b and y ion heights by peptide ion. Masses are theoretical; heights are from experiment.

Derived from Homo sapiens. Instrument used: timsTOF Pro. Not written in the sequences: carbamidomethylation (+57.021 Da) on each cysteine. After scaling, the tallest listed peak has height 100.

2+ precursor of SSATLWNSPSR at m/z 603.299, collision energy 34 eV
347.156 100 b(4)
446.236 58 y(4)
560.279 79 y(5)
646.320 100 b(6)
746.358 56 y(6)
859.442 57 y(7)
960.490 48 y(8)
1031.479 63 b(10)
1118.559 61 y(10)

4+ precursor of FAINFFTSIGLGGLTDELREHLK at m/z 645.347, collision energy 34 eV
260.197 62 y(2)
446.240 59 b(4)
570.804 50 y(9)++
593.308 65 b(5)
682.399 59 y(5)
684.367 100 y(12)++
740.377 45 b(6)
740.910 36 y(13)++
769.420 63 y(14)++
795.484 64 y(6)
825.962 42 y(15)++
841.424 26 b(7)
869.478 66 y(16)++
924.526 54 y(7)
1039.553 35 y(8)
1367.728 51 y(12)

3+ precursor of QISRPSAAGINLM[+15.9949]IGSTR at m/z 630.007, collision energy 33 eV
420.220 64 y(4)
533.304 75 y(5)
539.290 81 y(10)++
678.359 100 b(13)++
680.340 58 y(6)
811.442 89 b(8)
823.936 45 y(16)++
868.464 23 b(9)
907.467 50 y(8)
981.548 31 b(10)

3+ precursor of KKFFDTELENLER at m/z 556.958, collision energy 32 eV
257.197 53 b(2)
304.162 69 y(2)
404.266 100 b(3)
417.246 54 y(3)
448.729 82 b(7)++
531.289 59 y(4)
551.334 23 b(4)
569.793 51 b(9)++
660.331 62 y(5)
666.361 45 b(5)
767.409 38 b(6)
773.415 52 y(6)
896.451 33 b(7)
902.458 35 y(7)
1009.535 32 b(8)
1118.532 25 y(9)

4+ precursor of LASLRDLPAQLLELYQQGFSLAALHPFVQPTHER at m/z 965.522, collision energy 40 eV
533.306 45 b(10)++
541.346 54 b(5)
555.788 62 y(9)++
589.848 64 b(11)++
646.390 46 b(12)++
656.373 53 b(6)
710.912 61 b(13)++
767.379 47 y(6)
767.454 56 b(14)++
769.457 47 b(7)
808.439 68 y(14)++
848.985 36 b(15)++
913.015 72 b(16)++
925.489 57 y(16)++
937.547 31 b(9)
954.000 100 y(17)++
1018.029 76 y(18)++
1065.605 37 b(10)
1079.089 41 b(19)++
1082.058 49 y(19)++
1110.569 39 y(9)
1163.590 85 y(20)++
1178.689 46 b(11)
1220.132 50 y(21)++
1284.653 46 y(22)++

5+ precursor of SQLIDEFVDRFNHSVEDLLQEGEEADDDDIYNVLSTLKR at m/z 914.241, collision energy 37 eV
329.182 61 b(3)
717.462 46 y(6)
718.891 79 y(12)++
869.436 97 y(15)++
933.958 69 y(16)++
1016.474 47 b(17)++
1026.990 100 y(18)++
1073.016 55 b(18)++
1091.511 67 y(19)++
1155.540 83 y(20)++
1206.720 45 y(10)

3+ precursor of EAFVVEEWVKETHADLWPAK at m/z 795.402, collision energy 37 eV
315.203 86 y(3)
348.155 51 b(3)
447.224 68 b(4)
501.282 67 y(4)
546.292 43 b(5)
648.341 52 y(11)++
729.393 50 y(6)
790.915 70 y(13)++
792.888 37 b(13)++
800.430 32 y(7)
804.377 34 b(7)
855.436 48 y(14)++
919.957 79 y(15)++
969.491 52 y(16)++
990.457 56 b(8)
1019.026 100 y(17)++
1084.028 38 b(18)++
1092.560 64 y(18)++
1128.078 48 y(19)++
1167.579 48 y(10)
1295.674 30 y(11)

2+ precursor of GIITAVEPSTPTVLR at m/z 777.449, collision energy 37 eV
385.245 38 b(4)
456.282 8 b(5)
555.350 56 b(6)
585.372 15 y(5)
684.393 38 b(7)
773.452 100 y(7)
870.504 89 y(8)
999.547 53 y(9)
1098.615 69 y(10)
1169.652 33 y(11)
1270.700 35 y(12)
1383.784 37 y(13)

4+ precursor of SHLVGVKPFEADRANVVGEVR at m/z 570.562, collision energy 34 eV
225.098 22 b(2)
274.187 60 y(2)
338.182 64 b(3)
437.251 48 b(4)
460.251 26 y(4)
494.272 6 b(5)
500.288 99 y(9)++
559.320 51 y(5)
593.320 67 y(11)++
593.341 49 b(6)
657.842 79 y(12)++
731.376 87 y(13)++
779.902 100 y(14)++
843.468 45 y(8)
843.950 48 y(15)++
999.569 16 y(9)
1003.526 7 b(19)++

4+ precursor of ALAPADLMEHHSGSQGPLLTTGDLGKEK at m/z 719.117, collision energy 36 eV
404.250 55 y(3)
474.753 58 y(9)++
531.295 43 y(10)++
574.356 59 y(5)
636.364 100 y(12)++
689.383 35 y(6)
746.404 75 y(7)
772.420 74 y(15)++
773.359 85 b(15)++
783.407 10 b(8)
844.447 72 y(17)++
847.452 89 y(8)
906.939 44 b(18)++
948.500 83 y(9)
981.506 46 y(19)++
1061.584 44 y(10)
1271.721 61 y(12)
1328.742 39 y(13)
1699.786 6 b(17)

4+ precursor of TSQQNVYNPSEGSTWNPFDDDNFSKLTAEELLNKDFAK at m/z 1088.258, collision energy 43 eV
445.204 53 b(4)
559.247 60 b(5)
608.340 13 y(5)
658.315 100 b(6)
821.379 25 b(7)
835.467 20 y(7)
935.422 44 b(8)
1157.066 46 y(20)++
1248.549 32 b(11)
1279.126 47 y(22)++
1336.148 52 y(23)++
1537.176 22 b(27)++